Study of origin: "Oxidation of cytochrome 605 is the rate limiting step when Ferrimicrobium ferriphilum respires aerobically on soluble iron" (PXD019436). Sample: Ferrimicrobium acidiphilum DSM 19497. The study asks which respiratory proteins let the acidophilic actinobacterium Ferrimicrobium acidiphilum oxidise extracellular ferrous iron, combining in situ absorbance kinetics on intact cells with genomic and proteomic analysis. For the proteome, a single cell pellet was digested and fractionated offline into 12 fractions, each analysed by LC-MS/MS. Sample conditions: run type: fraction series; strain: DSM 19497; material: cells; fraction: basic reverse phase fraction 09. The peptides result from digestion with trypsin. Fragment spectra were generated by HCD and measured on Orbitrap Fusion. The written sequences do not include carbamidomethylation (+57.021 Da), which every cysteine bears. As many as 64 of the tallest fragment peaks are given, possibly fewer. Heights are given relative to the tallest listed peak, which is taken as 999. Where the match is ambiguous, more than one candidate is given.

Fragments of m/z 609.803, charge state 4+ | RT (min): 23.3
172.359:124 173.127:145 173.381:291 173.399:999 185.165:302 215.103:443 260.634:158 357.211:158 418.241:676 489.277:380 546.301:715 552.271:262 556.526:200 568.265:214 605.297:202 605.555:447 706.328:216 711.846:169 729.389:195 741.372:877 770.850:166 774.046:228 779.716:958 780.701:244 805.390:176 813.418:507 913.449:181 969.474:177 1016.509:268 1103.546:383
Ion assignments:
* 729.389 = y(7)
* 1016.509 = y(10) +ESA
* 1103.546 = y(11) +S
* 552.271 = y(11)++
* 711.846 = y(14)++ +YGV
* 969.474 = y(19)++
* 741.372 = y(23)+++
* 779.716 = y(24)+++ +D
* 215.103 = b(2) +VD
* 605.297 = parent-H2O++++
* 605.555 = parent-NH3++++
ID: VDGGGLIHHGAYGVSESASTHGLSK
Probability correct: 0.90
Mods: none
Chemical formula: C104H162N32O36
Theoretical neutral mass: 2435.1829 Da
Explained intensity: 42%
Bonds covered: 7 of 24
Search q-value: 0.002
Protein's organism: Ferrimicrobium acidiphilum
Measured neutral mass: 2435.183 Da
Cleavage: one end was not made by the enzyme
Residues whose order the peaks leave open: G3-L6, I7-A11, Y12-V14, E16-A18, S19-K25